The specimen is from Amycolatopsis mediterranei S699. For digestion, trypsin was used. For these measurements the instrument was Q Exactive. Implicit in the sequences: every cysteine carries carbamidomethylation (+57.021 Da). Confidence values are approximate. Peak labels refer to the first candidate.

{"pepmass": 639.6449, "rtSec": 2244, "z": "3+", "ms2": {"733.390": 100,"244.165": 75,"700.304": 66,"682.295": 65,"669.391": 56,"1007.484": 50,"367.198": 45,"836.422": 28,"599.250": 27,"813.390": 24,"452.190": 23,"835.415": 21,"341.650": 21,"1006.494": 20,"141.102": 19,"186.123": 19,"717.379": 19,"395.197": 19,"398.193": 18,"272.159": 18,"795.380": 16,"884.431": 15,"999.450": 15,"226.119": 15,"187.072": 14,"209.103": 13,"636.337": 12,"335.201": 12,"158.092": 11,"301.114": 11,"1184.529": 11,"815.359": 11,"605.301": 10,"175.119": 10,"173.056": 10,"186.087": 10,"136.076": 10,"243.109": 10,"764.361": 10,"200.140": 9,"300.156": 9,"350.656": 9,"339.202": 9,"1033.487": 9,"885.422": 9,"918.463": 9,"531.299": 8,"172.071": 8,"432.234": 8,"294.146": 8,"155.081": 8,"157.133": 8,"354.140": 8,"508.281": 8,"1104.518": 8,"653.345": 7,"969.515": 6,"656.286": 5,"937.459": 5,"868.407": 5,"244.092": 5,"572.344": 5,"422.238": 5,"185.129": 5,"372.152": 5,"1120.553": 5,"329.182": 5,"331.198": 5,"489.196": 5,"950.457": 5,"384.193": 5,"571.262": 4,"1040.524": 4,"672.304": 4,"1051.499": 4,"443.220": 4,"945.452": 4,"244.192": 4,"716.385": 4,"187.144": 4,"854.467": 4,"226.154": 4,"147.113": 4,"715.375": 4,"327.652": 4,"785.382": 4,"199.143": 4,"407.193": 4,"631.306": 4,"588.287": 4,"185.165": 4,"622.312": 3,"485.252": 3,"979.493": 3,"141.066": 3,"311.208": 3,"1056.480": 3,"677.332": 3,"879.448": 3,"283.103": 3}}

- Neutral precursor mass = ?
  Neutral mass: 1915.913 Da; formula: (m/z − 1.00728) × 3.

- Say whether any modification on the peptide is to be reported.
  Yes (oxidation on M18).

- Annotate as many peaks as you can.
  147.113 (y1 +K), 294.146 (y2 +M[Oxidation]), 395.197 (y3 +T), 508.281 (y4 +L), 636.337 (y6 +GA), 733.390 (y7 +P), 367.198 (y7++), 918.463 (y9 +GQ), 1033.487 (y10 +D), 1104.518 (y11 +A), 209.103 (b2 +HA), 452.190 (b5 +GGE), 599.250 (b6 +F), 700.304 (b7 +T), 350.656 (b7++), 813.390 (b8 +I), 407.193 (b8++), 884.431 (b9 +A), 999.450 (b10 +D), 1056.480 (b11 +G), 1184.529 (b12 +Q), 331.198 (y3-CH4SO), 572.344 (y6-CH4SO), 669.391 (y7-CH4SO), 715.375 (y7-H2O), 335.201 (y7-CH4SO++), 854.467 (y9-CH4SO), 682.295 (b7-H2O), 341.650 (b7-H2O++), 795.380 (b8-H2O), 398.193 (b8-H2O++), 571.262 (a6), 672.304 (a7), 155.081 (PG internal), 157.133 (IA-CO internal), 158.092 (GQ-CO internal), 173.056 (DG internal), 185.129 (IA internal), 186.087 (GQ internal), 187.072 (GE internal), 226.119 (QP internal), 244.092 (GGE internal), 300.156 (IAD internal), 301.114 (DGQ internal), 339.202 (PGAL internal), 372.152 (ADGQ internal)

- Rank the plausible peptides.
  HAGGEFTIADGQPGALTM[Oxidation]K (high)

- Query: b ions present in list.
  b2, b5, b6, b7, b8, b9, b10, b11 and b12.

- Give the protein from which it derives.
  Branched-chain-amino-acid aminotransferase (RAM_11100, A0A9R0U7N7), residues 294 to 312.